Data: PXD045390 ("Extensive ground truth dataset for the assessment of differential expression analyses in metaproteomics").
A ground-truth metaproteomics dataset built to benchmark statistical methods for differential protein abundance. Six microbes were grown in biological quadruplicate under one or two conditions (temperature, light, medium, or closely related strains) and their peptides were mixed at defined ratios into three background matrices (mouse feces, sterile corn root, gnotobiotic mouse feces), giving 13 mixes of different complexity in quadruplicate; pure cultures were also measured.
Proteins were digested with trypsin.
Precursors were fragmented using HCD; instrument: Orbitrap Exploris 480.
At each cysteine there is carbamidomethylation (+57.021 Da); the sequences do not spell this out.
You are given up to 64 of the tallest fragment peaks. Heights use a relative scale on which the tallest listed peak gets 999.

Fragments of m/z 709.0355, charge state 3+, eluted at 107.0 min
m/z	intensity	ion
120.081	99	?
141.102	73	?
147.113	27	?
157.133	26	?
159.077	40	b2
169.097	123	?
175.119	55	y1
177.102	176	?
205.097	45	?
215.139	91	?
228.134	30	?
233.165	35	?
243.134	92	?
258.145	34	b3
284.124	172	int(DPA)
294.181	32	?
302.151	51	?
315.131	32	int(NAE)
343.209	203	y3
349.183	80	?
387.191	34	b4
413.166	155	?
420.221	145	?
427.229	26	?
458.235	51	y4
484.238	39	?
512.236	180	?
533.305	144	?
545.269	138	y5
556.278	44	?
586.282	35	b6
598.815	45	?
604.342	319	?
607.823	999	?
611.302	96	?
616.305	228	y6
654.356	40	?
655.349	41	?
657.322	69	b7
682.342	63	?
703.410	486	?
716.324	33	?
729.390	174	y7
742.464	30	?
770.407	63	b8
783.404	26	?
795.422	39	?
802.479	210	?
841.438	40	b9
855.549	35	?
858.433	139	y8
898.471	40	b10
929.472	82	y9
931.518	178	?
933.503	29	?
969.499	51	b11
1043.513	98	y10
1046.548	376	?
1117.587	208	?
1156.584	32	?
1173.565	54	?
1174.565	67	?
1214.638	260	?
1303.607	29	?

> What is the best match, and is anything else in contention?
{"SAVEQAAIAGALNAELASDPAR": "99%"}
Likely co-fragmented peptide: GFPADEVVALASSR/2 at m/z 709.87, with b2 205.10, b3 302.15, y3 349.18, y4 420.22, y5 533.31, y6 604.34, y7 703.41, b7 716.32, y8 802.48, y9 931.52, y10 1046.55, y11 1117.59, y12 1214.64